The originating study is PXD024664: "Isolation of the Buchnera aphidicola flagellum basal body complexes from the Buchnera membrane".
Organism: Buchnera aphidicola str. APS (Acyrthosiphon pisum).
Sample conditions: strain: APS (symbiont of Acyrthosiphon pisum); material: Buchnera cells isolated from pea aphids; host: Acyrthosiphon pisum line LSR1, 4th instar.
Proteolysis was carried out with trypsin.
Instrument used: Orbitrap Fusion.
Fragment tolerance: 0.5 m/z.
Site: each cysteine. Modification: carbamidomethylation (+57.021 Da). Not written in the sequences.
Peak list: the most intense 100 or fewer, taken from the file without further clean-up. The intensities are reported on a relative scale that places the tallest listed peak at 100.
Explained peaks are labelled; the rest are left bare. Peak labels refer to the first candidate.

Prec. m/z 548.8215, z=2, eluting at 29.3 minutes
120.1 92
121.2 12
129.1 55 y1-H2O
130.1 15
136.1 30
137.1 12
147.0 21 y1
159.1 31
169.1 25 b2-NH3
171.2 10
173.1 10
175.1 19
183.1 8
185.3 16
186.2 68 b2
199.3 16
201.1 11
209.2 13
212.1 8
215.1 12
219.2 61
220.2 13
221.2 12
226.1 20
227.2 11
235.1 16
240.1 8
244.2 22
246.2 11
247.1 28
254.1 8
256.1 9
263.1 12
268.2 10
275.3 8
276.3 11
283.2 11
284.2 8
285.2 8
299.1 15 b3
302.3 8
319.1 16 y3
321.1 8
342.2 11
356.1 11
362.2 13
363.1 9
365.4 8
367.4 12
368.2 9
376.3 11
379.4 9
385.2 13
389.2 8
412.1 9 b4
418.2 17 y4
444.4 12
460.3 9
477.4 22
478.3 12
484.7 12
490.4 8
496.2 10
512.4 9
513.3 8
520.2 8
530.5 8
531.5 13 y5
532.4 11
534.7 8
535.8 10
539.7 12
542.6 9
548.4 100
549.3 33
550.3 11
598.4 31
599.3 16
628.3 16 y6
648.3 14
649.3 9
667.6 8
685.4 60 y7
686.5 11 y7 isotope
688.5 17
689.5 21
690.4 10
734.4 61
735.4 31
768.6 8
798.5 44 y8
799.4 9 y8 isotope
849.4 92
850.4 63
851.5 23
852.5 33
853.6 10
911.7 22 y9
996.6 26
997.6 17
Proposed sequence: GQILGPIVGDK, confident
Theoretical neutral mass: 1095.6288 Da | Error: -0.3 ppm | Share of listed intensity explained: 21% | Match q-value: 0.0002 | Precursor neutral mass: 1095.628 Da